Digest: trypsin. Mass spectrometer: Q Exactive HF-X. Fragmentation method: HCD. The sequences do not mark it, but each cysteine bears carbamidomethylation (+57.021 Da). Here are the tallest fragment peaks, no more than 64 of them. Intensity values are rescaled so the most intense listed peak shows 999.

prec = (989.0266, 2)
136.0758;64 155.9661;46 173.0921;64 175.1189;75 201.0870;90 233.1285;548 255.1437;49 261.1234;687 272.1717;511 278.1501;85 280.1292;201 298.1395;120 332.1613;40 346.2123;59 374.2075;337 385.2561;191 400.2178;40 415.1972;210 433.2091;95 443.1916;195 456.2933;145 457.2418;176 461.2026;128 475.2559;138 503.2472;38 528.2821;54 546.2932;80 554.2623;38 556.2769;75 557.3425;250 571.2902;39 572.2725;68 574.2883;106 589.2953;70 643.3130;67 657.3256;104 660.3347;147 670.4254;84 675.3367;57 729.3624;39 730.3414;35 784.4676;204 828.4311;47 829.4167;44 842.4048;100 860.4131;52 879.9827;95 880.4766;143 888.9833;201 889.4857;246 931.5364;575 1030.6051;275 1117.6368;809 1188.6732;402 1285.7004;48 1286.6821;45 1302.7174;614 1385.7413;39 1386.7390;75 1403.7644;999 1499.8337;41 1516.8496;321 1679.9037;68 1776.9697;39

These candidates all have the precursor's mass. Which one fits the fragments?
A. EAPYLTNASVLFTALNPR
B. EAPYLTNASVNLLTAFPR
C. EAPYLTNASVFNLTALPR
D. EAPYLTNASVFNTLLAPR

The answer is C.

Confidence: 99%
Marked peaks:
ion	m/z
y1 +R	175.1189
y2 +P	272.1717
y3 +L	385.2561
y4 +A	456.2933
y5 +T	557.3425
y6 +L	670.4254
y7 +N	784.4676
y8 +F	931.5364
y9 +V	1030.6051
y10 +S	1117.6368
y11 +A	1188.6732
y12 +N	1302.7174
y13 +T	1403.7644
y14 +L	1516.8496
y15 +Y	1679.9037
y16 +P	1776.9697
y16(2+)	888.9833
b2 +EA	201.0870
b3 +P	298.1395
b4 +Y	461.2026
b5 +L	574.2883
b6 +T	675.3367
b8 +NA	860.4131
y2-NH3	255.1437
y12-NH3	1285.7004
y13-NH3	1386.7390
y14-NH3	1499.8337
y16-H2O(2+)	879.9827
y16-NH3(2+)	880.4766
b3-H2O	280.1292
b4-H2O	443.1916
b5-H2O	556.2769
b6-H2O	657.3256
b8-H2O	842.4048
a2	173.0921
a4	433.2091
a5	546.2932
int(PY-CO)	233.1285
int(PY)	261.1234
int(APY)	332.1613
int(PYL)	374.2075
int(LTNA)	400.2178
int(PYLT)	475.2559
int(PYLTN)	589.2953
int(PYLTNA)	660.3347
Imm-Y	136.0758
y16(2+)+i	889.4857